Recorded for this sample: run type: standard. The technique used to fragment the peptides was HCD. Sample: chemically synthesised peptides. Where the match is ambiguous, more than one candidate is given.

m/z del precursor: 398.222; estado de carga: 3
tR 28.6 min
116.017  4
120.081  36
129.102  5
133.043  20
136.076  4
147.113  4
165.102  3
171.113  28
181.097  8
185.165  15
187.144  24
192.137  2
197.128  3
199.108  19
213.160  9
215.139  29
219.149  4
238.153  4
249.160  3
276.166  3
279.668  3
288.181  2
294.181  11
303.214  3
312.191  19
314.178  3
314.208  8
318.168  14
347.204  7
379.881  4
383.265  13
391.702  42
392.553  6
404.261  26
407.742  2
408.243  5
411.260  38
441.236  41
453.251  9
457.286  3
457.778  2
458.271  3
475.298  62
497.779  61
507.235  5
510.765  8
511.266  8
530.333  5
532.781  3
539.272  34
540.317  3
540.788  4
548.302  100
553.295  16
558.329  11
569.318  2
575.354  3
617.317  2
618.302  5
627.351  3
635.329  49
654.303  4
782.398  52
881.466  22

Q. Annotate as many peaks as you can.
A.
y(1)	147.113
y(2)	303.214
y(3)	404.261
y(4)	475.298
y(4)^2	238.153
y(5)	635.329
y(5)^2	318.168
y(6)	782.398
y(6)^2	391.702
y(7)	881.466
y(7)^2	441.236
y(8)^2	497.779
y(9)^2	548.302
b(2)	199.108
b(3)	312.191
b(4)	411.260
b(5)	558.329
y(1)-18	129.102
y(4)-18	457.286
y(4)-17	458.271
y(5)-18	617.317
y(5)-17	618.302
b(2)-18	181.097
b(3)-18	294.181
b(5)-18	540.317
a(2)	171.113
a(4)	383.265
a(5)	530.333
int(LV-28)	185.165
int(TL-28)	187.144
int(TL-18)	197.128
int(LV)	213.160
int(TL)	215.139
int(TLV)	314.208
F immonium	120.081
C(cam) immonium	133.043

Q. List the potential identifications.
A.
1. PTLVFC[Carbamidomethyl]ATRK - 99%

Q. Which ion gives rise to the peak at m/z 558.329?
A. The identity of the m/z 558.329 peak is b(5): the first 5 residues (PTLVF), charge 1+.

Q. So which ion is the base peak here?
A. That peak, m/z 548.302, is y(9)^2: the last 9 residues (TLVFCATRK), charge 2+.